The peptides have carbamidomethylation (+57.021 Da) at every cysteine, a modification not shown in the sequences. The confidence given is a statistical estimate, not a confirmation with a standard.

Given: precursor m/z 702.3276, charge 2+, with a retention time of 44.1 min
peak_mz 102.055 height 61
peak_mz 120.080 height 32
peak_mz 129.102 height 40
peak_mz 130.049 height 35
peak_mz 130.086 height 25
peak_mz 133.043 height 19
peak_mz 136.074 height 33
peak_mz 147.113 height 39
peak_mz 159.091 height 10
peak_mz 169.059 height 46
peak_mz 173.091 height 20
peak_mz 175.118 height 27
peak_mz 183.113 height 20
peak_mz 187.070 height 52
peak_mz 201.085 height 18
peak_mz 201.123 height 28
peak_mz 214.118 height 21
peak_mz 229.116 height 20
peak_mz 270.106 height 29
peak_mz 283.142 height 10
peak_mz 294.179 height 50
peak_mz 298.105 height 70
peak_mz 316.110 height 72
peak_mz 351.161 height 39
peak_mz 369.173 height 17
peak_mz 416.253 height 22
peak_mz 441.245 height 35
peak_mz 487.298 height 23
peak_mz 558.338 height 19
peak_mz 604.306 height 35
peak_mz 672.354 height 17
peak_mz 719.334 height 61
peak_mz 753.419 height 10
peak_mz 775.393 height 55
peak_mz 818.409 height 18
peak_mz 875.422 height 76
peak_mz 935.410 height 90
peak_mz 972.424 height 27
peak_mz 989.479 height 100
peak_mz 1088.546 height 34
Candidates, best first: {"EGEVNGVDYFFK": "confident"}
Mods: none; Monoisotopic mass: 1402.6405 Da; Intensity explained: 67%; Bond coverage: 10 of 11; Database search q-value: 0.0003; From protein: Guanylate kinase (gmk, O34328); Taxon: Bacillus subtilis; Residues the ladder does not order: E1-G2
Fragment matches: 147.113 = y1; 294.179 = y2; 441.245 = y3; 604.306 = y4; 719.334 = y5; 818.409 = y6; 875.422 = y7; 989.479 = y8; 1088.546 = y9; 187.070 = b2; 316.110 = b3; 129.102 = y1-H2O; 130.086 = y1-NH3; 972.424 = y8-NH3; 169.059 = b2-H2O; 298.105 = b3-H2O; 102.055 = a1; 201.123 = internal EV-CO; 214.118 = internal VN; 229.116 = internal EV; 120.080 = immonium F; 136.074 = immonium Y

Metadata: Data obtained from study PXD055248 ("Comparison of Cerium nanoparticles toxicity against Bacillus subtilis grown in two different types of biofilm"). The sample was sourced from Bacillus subtilis. Recorded for this sample: strain: NCIB3610. The protease here was trypsin. Mass spectrometer used: Q Exactive.